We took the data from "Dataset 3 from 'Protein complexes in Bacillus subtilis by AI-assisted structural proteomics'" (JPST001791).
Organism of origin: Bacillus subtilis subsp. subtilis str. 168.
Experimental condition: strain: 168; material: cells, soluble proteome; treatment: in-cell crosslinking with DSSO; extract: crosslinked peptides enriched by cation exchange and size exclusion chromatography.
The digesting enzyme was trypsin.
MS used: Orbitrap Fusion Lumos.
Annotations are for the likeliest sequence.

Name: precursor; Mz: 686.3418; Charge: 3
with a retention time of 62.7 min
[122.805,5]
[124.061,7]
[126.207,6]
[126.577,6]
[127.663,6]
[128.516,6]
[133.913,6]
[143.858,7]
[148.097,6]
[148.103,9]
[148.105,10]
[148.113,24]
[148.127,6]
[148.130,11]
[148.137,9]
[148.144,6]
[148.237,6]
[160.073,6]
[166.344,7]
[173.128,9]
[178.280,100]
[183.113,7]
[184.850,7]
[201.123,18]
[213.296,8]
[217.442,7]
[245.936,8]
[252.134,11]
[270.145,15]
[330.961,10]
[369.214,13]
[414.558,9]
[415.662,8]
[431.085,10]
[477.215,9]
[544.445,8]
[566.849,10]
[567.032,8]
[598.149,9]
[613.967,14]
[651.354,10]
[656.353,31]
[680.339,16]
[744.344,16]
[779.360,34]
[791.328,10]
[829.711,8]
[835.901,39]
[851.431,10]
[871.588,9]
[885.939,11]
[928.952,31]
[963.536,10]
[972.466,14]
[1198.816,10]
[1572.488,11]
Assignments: 851.431 = y8+; 779.360 = y14++; 835.901 = y15++ +L; 928.952 = y17++ +SV; 972.466 = y18++ +S; 201.123 = b2+ +LS; 183.113 = b2-H2O+; 270.145 = b3-H2O+; 369.214 = b4-H2O+; 173.128 = a2+; 680.339 = p-H2O+++
Potential peptides:
1. LSSVLADYDIEAAMTDSKK | 90%
Monoisotopic mass: 2056.0034 Da
Intensity explained: 29%
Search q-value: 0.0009
Protein: Transcription-repair-coupling factor (mfd, P37474)
Protein positions: 423-441
Protein's organism: Bacillus subtilis
Measured neutral mass: 2056.004 Da
Order taken from the database: S3-V4, A6-E11, A12-K19